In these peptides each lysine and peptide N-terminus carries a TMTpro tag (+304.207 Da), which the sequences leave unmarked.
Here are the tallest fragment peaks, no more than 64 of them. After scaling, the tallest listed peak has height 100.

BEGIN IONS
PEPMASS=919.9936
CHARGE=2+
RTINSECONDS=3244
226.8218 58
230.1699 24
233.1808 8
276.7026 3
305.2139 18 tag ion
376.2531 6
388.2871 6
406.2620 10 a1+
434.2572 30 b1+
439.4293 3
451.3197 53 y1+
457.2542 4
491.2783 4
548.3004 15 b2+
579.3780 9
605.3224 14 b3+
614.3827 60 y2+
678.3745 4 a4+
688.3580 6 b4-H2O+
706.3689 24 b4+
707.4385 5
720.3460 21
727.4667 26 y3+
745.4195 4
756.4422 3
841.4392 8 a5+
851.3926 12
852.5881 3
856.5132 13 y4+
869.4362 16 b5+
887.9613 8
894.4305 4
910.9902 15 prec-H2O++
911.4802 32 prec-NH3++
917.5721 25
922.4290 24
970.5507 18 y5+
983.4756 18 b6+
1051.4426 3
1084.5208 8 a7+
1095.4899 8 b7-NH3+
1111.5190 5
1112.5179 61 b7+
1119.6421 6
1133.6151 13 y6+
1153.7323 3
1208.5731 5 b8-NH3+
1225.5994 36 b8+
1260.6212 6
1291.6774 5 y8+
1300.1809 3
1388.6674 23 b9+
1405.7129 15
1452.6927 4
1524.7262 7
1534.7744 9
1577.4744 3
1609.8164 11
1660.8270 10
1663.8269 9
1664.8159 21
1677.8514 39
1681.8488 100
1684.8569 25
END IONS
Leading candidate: ENGTYNEIYK, 99%
Modified residues: only the fixed ones; Precursor error: +1.0 ppm; Explained intensity: 51%; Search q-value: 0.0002; Order not fixed by the main ion series: none

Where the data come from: Protein digestion was performed with trypsin. Mass spectrometer: Orbitrap Fusion Lumos.